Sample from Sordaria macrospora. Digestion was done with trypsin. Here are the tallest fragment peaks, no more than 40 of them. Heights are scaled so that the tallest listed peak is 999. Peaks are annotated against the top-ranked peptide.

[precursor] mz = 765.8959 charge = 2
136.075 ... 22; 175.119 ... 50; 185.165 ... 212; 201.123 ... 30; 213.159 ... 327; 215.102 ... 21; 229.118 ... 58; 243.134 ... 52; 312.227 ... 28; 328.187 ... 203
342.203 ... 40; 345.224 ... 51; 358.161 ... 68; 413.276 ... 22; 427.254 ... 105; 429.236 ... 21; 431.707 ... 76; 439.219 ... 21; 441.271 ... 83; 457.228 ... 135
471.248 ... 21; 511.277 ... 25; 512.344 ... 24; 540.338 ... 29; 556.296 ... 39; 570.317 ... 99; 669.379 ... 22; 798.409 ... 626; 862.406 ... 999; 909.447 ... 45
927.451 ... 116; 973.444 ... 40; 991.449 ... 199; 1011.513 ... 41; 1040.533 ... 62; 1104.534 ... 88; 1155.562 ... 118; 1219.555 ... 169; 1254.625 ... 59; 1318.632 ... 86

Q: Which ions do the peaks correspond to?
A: 175.119 (y1) | 185.165 (a2) | 201.123 (internal DL-CO) | 213.159 (b2) | 215.102 (internal VD) | 229.118 (internal DL) | 243.134 (internal LE) | 312.227 (b3) | 328.187 (internal LVD) | 345.224 (y3) | 358.161 (internal DLE) | 427.254 (b4) | 431.707 (y8++) | 441.271 (internal LVDL) | 457.228 (internal VDLE) | 512.344 (a5) | 540.338 (b5) | 669.379 (b6) | 798.409 (y8-CH4SO) | 862.406 (y8) | 927.451 (y9-CH4SO) | 973.444 (y9-H2O) | 991.449 (y9) | 1040.533 (y10-CH4SO) | 1104.534 (y10) | 1155.562 (y11-CH4SO) | 1219.555 (y11) | 1254.625 (y12-CH4SO) | 1318.632 (y12)

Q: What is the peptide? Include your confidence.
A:
1. VLVDLEPGTM[Oxidation]DAVR (confidence 0.85)
2. VLVDLEP[Oxidation]GTMDAVR (confidence 0.15)
Localization is not certain.

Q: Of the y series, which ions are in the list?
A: y1, y3, y8, y9, y10, y11 and y12.

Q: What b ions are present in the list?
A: b2, b3, b4, b5 and b6.

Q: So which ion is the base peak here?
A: The identity of the m/z 862.406 peak is y8: the last 8 residues (PGTMDAVR), charge 1+.

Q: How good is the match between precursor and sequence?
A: Since the calculated m/z is 765.8952, the error works out to +0.9 ppm.